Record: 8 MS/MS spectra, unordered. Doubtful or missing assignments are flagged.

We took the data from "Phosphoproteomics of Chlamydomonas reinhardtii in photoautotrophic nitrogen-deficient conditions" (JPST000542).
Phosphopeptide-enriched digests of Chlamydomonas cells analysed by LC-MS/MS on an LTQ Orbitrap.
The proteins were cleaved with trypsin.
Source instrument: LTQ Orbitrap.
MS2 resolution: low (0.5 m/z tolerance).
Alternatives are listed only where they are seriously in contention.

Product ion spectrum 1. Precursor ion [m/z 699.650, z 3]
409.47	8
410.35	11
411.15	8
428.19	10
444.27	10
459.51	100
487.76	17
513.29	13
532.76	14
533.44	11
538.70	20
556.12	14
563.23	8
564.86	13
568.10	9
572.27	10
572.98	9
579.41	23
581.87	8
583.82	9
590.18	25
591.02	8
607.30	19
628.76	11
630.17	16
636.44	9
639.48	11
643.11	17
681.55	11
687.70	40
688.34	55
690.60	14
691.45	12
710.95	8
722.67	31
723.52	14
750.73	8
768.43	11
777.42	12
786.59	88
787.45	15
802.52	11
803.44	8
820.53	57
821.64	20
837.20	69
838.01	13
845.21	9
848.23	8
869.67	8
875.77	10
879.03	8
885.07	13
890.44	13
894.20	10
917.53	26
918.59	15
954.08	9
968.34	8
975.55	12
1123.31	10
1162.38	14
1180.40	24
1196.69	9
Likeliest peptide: SGS[Phospho]LTGAGHSSTGPPGSGLFSR [0.55]; S[Phospho]GSLTGAGHSSTGPPGSGLFSR [0.40]
Localization is not certain.
Matched peaks for the leading candidate:
m/z 459.51: y9++
m/z 786.59: y17++
m/z 837.20: y18++
m/z 820.53: y8
m/z 687.70: b15++
m/z 722.67: y15++
m/z 917.53: y9
m/z 1180.40: b13
m/z 579.41: y5
m/z 821.64: y8 13C
m/z 538.70: y11++
m/z 513.29: b12-H3PO4++
m/z 802.52: y8-H2O
m/z 639.48: b14++
m/z 428.19: b5-H3PO4
m/z 1123.31: b12
m/z 845.21: b19++
m/z 409.47: y3
m/z 710.95: b17-H3PO4++
m/z 848.23: b9
m/z 581.87: y12++ or b13-H2O++
m/z 869.67: b20-H3PO4++

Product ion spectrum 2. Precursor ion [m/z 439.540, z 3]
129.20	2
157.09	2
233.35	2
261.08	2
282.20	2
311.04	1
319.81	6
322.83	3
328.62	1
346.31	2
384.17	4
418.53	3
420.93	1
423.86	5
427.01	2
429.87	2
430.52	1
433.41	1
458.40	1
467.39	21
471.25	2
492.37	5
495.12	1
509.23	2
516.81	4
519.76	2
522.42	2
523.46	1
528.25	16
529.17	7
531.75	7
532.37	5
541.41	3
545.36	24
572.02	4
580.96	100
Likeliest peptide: GVAGVSGGSS[Phospho]FRR [0.55]; GVAGVSGGS[Phospho]SFRR [0.40]
Localization is not certain.
Matched peaks for the leading candidate:
m/z 580.96: y11++
m/z 545.36: y10++
m/z 467.39: y8++
m/z 528.25: b7
m/z 531.75: y11-H3PO4++
m/z 529.17: b7 13C
m/z 423.86: y7++
m/z 516.81: y9++
m/z 384.17: b5
m/z 471.25: b6

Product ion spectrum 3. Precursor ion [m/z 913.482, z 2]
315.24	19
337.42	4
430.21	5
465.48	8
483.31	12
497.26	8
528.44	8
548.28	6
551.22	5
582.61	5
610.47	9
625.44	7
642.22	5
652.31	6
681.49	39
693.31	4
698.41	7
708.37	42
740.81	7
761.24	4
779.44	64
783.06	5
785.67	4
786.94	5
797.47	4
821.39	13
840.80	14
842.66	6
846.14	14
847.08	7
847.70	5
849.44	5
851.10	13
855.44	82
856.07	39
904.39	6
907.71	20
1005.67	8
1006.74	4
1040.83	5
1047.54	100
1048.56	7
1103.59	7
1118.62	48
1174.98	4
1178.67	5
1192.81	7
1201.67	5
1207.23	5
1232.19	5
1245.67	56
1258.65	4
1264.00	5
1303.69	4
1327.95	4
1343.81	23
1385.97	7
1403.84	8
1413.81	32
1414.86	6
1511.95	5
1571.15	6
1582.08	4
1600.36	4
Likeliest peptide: RVS[Phospho]TALAPEPVAAPAPAK [0.65]; RVST[Phospho]ALAPEPVAAPAPAK [0.30]
Localization is not certain.
Matched peaks for the leading candidate:
m/z 1047.54: y11
m/z 779.44: b7
m/z 1245.67: b13-H3PO4
m/z 1118.62: y12
m/z 708.37: b6
m/z 681.49: b7-H3PO4
m/z 1413.81: b15-H3PO4
m/z 1343.81: b13
m/z 907.71: b9-H3PO4
m/z 315.24: y3
m/z 840.80: b17++
m/z 821.39: y9
m/z 483.31: y5
m/z 610.47: b6-H3PO4
m/z 1005.67: b9
m/z 497.26: b5-H3PO4
m/z 1403.84: y15
m/z 625.44: y7
m/z 1103.59: b11-H3PO4
m/z 1048.56: y11 13C
m/z 1414.86: b15-H3PO4 13C
m/z 1511.95: b15
m/z 1201.67: b11
m/z 1006.74: b9 13C

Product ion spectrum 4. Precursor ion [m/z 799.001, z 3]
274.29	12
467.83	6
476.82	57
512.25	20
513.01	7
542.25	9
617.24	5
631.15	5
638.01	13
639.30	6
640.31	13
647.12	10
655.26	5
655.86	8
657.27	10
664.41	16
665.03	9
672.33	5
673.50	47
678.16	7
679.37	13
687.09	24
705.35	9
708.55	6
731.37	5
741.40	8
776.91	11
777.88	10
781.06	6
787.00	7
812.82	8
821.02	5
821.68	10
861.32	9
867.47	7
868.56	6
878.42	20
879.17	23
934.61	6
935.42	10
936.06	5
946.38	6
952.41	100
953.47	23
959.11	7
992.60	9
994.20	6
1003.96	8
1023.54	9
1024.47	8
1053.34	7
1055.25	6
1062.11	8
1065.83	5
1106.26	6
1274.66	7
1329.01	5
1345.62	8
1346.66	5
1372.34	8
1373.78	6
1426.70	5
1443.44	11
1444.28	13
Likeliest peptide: GSS[Phospho]TNLDGM[Oxidation]WNLAPDTYSDVR [0.35]; GS[Phospho]STNLDGM[Oxidation]WNLAPDTYSDVR [0.35]; GSST[Phospho]NLDGM[Oxidation]WNLAPDTYSDVR [0.20]
Localization is not certain.
Matched peaks for the leading candidate:
m/z 952.41: y8
m/z 476.82: y8++
m/z 673.50: b13-H3PO4++
m/z 687.09: b12++
m/z 953.47: y8 13C
m/z 879.17: b16++
m/z 512.25: y9++
m/z 878.42: y15++
m/z 640.31: b6
m/z 638.01: b12-H3PO4++
m/z 274.29: y2
m/z 657.27: b7-H3PO4
m/z 935.42: y8-NH3 or y16++
m/z 1023.54: y9
m/z 861.32: b9-H3PO4
m/z 542.25: b6-H3PO4
m/z 1345.62: b13-H3PO4
m/z 1024.47: y9 13C
m/z 1003.96: b18++
m/z 1274.66: b12-H3PO4
m/z 639.30: y5
m/z 821.02: y14++
m/z 1346.66: b13-H3PO4 13C

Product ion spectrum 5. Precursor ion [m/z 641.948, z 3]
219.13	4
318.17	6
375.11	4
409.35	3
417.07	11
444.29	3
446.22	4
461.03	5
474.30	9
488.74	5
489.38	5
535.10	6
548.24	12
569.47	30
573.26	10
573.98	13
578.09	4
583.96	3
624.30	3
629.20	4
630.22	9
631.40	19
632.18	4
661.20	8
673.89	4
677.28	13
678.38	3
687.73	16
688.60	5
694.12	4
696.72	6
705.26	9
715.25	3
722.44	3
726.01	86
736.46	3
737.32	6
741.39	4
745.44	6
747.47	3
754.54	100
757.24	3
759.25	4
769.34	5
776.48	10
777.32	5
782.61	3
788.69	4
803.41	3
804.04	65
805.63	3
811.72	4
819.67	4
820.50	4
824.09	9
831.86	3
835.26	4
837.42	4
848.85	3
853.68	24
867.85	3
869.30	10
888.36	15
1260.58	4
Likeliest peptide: AFVVGPAPAPS[Phospho]HHS[Phospho]SFR [0.40]; AFVVGPAPAPS[Phospho]HHSS[Phospho]FR [0.25]; AFVVGPAPAPSHHS[Phospho]S[Phospho]FR [0.25]
Localization is not certain.
Matched peaks for the leading candidate:
m/z 754.54: y13++
m/z 726.01: y12++
m/z 804.04: y14++
m/z 569.47: y15+++
m/z 853.68: y15++
m/z 677.28: y11++
m/z 417.07: b4
m/z 474.30: b5
m/z 705.26: y13-H3PO4++
m/z 318.17: b3
m/z 488.74: b11-H3PO4++
m/z 219.13: b2
m/z 624.30: b7-H2O
m/z 409.35: y3

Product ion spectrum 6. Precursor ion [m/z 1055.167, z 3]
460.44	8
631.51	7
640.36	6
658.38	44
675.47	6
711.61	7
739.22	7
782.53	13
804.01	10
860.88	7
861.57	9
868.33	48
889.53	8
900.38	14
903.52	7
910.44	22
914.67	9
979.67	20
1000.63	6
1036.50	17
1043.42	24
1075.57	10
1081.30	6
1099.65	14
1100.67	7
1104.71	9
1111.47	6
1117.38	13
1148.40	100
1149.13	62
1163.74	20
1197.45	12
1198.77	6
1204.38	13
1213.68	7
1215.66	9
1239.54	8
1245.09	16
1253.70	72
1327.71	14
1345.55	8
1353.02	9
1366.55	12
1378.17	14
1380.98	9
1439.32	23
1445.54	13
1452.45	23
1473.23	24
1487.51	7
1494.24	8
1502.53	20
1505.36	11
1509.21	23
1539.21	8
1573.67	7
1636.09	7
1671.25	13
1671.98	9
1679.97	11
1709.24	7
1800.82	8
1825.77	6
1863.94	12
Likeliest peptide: SAGAGATGS[Phospho]GGFTLDDLLM[Oxidation]FSNEPIPTSLLK [0.30]; SAGAGAT[Phospho]GSGGFTLDDLLM[Oxidation]FSNEPIPTSLLK [0.30]; S[Phospho]AGAGATGSGGFTLDDLLM[Oxidation]FSNEPIPTSLLK [0.20]; SAGAGATGSGGFT[Phospho]LDDLLM[Oxidation]FSNEPIPTSLLK [0.05]
Localization is not certain.
Matched peaks for the leading candidate:
m/z 1148.40: b23++
m/z 1253.70: b25++
m/z 868.33: y8
m/z 658.38: y6
m/z 1509.21: b30++
m/z 1439.32: y27++
m/z 1452.45: b29++
m/z 1099.65: b23-H3PO4++
m/z 1327.71: y12-H2O
m/z 1445.54: b16
m/z 1117.38: b14-H3PO4
m/z 1197.45: b14-H2O or b24++
m/z 1353.02: b27++
m/z 460.44: y4
m/z 1345.55: y12
m/z 1494.24: y29-H2O++
m/z 1539.21: y30++
m/z 1573.67: b18-H3PO4
m/z 903.52: b12-H3PO4
m/z 860.88: b19-H3PO4++
m/z 1111.47: y10
m/z 640.36: y6-H2O
m/z 1198.77: y11

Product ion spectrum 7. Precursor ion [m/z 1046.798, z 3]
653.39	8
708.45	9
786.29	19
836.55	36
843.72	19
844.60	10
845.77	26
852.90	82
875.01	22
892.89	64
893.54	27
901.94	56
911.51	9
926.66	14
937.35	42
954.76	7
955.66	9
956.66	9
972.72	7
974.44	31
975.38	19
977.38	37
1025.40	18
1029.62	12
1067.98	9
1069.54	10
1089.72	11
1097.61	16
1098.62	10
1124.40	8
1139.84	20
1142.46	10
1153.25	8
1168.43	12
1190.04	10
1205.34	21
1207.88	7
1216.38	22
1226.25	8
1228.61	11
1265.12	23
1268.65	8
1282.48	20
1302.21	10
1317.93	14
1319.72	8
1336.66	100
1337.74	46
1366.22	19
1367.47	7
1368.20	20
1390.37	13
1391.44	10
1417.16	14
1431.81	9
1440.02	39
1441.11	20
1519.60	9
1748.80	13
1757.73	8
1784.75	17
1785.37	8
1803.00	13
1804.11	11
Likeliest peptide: M[Oxidation]GSLGLGQTLDS[Phospho]M[Oxidation]GQTLPAANQFGDQFEL [0.55]; anything else [0.45]
Matched peaks:
m/z 1336.66: y12
m/z 852.90: b17-H3PO4++
m/z 892.89: b17-H2O++
m/z 901.94: b17++
m/z 1337.74: y12 13C
m/z 937.35: b19-H3PO4++
m/z 1440.02: b27++
m/z 836.55: b16-H2O++
m/z 974.44: b10
m/z 845.77: b16++
m/z 1216.38: b23++
m/z 975.38: b10 13C
m/z 1366.22: b26++
m/z 1784.75: b17-H2O
m/z 1097.61: y9
m/z 1029.62: b21-H3PO4++
m/z 1168.43: y10
m/z 1089.72: b11
m/z 1142.46: b22++
m/z 1098.62: y9 13C
m/z 1302.21: b25++
m/z 1069.54: b21-H2O++
m/z 708.45: y6
m/z 1319.72: y12-NH3
m/z 972.72: b20-H3PO4++

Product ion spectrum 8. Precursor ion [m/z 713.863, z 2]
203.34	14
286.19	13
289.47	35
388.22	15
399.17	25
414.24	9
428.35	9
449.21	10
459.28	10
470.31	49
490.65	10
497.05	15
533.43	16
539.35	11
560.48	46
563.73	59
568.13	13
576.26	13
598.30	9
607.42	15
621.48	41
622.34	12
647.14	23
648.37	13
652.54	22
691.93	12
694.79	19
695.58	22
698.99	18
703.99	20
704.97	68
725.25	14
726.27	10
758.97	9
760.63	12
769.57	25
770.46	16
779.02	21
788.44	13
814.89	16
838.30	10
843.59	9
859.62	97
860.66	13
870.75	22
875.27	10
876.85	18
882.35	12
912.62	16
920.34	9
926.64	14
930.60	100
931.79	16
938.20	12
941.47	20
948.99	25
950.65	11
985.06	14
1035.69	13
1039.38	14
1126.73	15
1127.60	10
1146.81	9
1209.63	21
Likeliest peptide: SDT[Phospho]IASLVTAVAAK [0.65]; S[Phospho]DTIASLVTAVAAK [0.35]
Localization is not certain.
Matched peaks for the leading candidate:
m/z 930.60: y10
m/z 859.62: y9
m/z 704.97: precursor-H2O++
m/z 470.31: b5-H3PO4
m/z 560.48: y6
m/z 621.48: y13-H3PO4++
m/z 769.57: b8-H3PO4
m/z 399.17: b4-H3PO4
m/z 1209.63: b12
m/z 912.62: y10-H2O
m/z 770.46: b8-H3PO4 13C
m/z 931.79: y10 13C
m/z 1126.73: y12-H3PO4
m/z 388.22: y4
m/z 860.66: y9 13C
m/z 286.19: b3-H3PO4
m/z 459.28: y5
m/z 1127.60: y12-H3PO4 13C